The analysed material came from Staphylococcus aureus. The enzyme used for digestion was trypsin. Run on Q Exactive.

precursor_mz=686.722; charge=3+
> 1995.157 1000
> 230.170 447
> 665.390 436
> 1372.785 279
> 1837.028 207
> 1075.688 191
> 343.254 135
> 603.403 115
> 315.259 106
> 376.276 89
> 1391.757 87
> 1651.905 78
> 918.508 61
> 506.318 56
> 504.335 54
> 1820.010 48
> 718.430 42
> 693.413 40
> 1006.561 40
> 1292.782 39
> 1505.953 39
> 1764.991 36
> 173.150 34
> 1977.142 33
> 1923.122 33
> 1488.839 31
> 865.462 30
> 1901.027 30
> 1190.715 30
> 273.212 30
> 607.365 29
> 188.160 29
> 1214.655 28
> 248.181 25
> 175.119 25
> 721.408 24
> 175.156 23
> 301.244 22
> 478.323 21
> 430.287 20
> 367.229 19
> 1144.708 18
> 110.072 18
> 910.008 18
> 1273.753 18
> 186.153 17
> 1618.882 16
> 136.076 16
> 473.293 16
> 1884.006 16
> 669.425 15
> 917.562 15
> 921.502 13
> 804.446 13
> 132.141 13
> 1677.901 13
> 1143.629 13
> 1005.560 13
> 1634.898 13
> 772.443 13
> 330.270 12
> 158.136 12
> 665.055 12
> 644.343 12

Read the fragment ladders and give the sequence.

The precursor is at m/z 686.722, its charge is 3+, and its neutral mass is 2057.144 Da.

In the y series, reading runs from the C-terminus and begins at water plus a proton (19.018):
y1 376.276: +357.258 = K(+229.16)
y2 504.335: +128.059 = Q
y3 603.403: +99.068 = V
y4 718.430: +115.027 = D
y5 1075.688: +357.258 = K(+229.16)
y6 1190.715: +115.027 = D
Remaining mass between the last y ion and MH+: 867.44 = an unassigned stretch

b series, read from the N-terminus, starting from a proton (1.007):
b1 343.254: +342.247 = L/I with the terminal +229.16
b2 506.318: +163.064 = Y
b3 607.365: +101.047 = T
b4 721.408: +114.043 = N

From b 721.408, y 1190.715 and the neutral mass: 147.04 = M(+15.99)

The peptide (tmt)-IYTNM(ox)DK(tmt)DVQK(tmt) is the match, with a theoretical mass of 2057.144 Da. Note that the steps do not separate L from I.

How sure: 0.99
Annotated peaks: 376.276 (y1) | 504.335 (y2) | 603.403 (y3) | 718.430 (y4) | 1075.688 (y5) | 1190.715 (y6) | 343.254 (b1) | 506.318 (b2) | 607.365 (b3) | 721.408 (b4) | 1273.753 (y7-CH4SO) | 1488.839 (y9-CH4SO) | 1651.905 (y10-CH4SO) | 804.446 (b5-CH4SO) | 1391.757 (b8-CH4SO) | 1618.882 (b10-CH4SO) | 315.259 (a1) | 478.323 (a2) | 693.413 (a4) | 665.390 (precursor-CH4SO^3) | 136.076 (immonium Y) | 230.170 (tag ion)